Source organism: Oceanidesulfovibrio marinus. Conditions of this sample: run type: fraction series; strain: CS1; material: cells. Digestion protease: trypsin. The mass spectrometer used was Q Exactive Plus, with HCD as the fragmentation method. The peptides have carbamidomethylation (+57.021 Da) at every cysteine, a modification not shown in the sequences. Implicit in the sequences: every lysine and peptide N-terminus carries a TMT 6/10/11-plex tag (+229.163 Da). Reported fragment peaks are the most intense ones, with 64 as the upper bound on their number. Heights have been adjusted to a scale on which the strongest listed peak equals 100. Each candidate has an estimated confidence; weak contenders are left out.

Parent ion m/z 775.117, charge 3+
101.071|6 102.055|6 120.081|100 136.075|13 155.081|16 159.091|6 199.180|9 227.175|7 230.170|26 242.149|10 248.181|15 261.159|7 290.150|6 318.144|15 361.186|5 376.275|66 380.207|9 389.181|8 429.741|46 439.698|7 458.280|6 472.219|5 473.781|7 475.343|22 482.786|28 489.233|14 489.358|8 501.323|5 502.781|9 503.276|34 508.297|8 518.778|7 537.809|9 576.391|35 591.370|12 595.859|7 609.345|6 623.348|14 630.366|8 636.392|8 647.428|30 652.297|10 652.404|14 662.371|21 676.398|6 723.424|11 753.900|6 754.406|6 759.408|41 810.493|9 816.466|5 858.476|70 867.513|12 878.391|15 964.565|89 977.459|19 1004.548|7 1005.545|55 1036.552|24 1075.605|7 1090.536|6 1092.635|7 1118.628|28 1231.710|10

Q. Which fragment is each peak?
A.
m/z 376.28: y1
m/z 475.34: y2
m/z 576.39: y3
m/z 647.43: y4
m/z 810.49: y5
m/z 867.51: y6
m/z 964.57: y7
m/z 482.79: y7^2
m/z 501.32: b3
m/z 630.37: b4
m/z 759.41: b5
m/z 858.48: b6
m/z 1005.55: b7
m/z 1118.63: b8
m/z 1231.71: b9
m/z 473.78: y7-H2O^2
m/z 1075.61: y8-NH3
m/z 537.81: y8-H2O^2
m/z 155.08: internal-PG
m/z 199.18: internal-LL-CO
m/z 227.18: internal-LL
m/z 242.15: internal-LQ
m/z 261.16: internal-FL
m/z 318.14: internal-PGY
m/z 389.18: internal-PGYA
m/z 101.07: imm Q
m/z 102.06: imm E
m/z 120.08: imm F
m/z 136.08: imm Y
m/z 230.17: tag ion

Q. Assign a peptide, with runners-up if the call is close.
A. ATVEEVFLLQPGYATVK
Probability: 0.99
Alternative assignments: -